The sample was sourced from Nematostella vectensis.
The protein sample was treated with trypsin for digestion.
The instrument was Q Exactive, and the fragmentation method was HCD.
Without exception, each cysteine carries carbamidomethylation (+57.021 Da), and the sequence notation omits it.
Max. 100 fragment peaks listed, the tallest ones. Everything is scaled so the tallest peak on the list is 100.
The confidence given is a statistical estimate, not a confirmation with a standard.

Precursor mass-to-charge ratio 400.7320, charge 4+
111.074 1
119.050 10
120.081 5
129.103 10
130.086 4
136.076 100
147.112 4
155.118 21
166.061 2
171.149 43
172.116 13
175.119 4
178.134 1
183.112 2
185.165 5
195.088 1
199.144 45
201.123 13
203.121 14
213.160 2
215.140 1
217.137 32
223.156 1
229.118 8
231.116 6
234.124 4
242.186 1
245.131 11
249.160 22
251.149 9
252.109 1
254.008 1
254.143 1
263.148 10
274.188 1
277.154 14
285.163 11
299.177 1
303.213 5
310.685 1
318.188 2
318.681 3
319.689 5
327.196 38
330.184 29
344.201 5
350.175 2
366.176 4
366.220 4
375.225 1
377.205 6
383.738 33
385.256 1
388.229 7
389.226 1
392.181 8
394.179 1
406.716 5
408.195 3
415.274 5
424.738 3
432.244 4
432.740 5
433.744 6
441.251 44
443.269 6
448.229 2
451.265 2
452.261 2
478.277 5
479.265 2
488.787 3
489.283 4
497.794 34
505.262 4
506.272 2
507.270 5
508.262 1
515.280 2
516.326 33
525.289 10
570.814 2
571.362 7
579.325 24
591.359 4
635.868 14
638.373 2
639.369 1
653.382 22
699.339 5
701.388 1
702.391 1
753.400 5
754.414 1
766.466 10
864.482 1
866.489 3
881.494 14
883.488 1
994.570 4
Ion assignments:
m/z 147.112: y1
m/z 303.213: y2
m/z 516.326: y4
m/z 653.382: y5
m/z 327.196: y5²⁺
m/z 766.466: y6
m/z 383.738: y6²⁺
m/z 881.494: y7
m/z 441.251: y7²⁺
m/z 994.570: y8
m/z 497.794: y8²⁺
m/z 579.325: y9²⁺
m/z 635.868: y10²⁺
m/z 701.388: y11²⁺
m/z 199.144: b2
m/z 330.184: b3
m/z 443.269: b4
m/z 129.103: y1-H2O
m/z 130.086: y1-NH3
m/z 385.256: y3-NH3
m/z 318.681: y5-NH3²⁺
m/z 375.225: y6-NH3²⁺
m/z 432.244: y7-H2O²⁺
m/z 432.740: y7-NH3²⁺
m/z 488.787: y8-H2O²⁺
m/z 489.283: y8-NH3²⁺
m/z 570.814: y9-NH3²⁺
m/z 171.149: a2
m/z 415.274: a4
m/z 201.123: internal-LD-CO
m/z 203.121: internal-VM-CO
m/z 217.137: internal-ML-CO
m/z 223.156: internal-LH-CO
m/z 229.118: internal-LD
m/z 231.116: internal-VM
m/z 245.131: internal-ML
m/z 249.160: internal-LY-CO
m/z 251.149: internal-LH
m/z 252.109: internal-HN
m/z 277.154: internal-LY
m/z 344.201: internal-VML
m/z 366.176: internal-DLH
m/z 392.181: internal-YLD
m/z 408.195: internal-MLY
m/z 479.265: internal-LDLH
m/z 505.262: internal-LYLD
m/z 136.076: Y immonium
Call: VVMLYLDLHNVRK [99%]
Mods: none | Chemical formula: C73H122N20O18S | Calculated mass: 1598.8967 Da | Share of listed intensity explained: 77% | Bond coverage: 10 of 12 | Species: Nematostella vectensis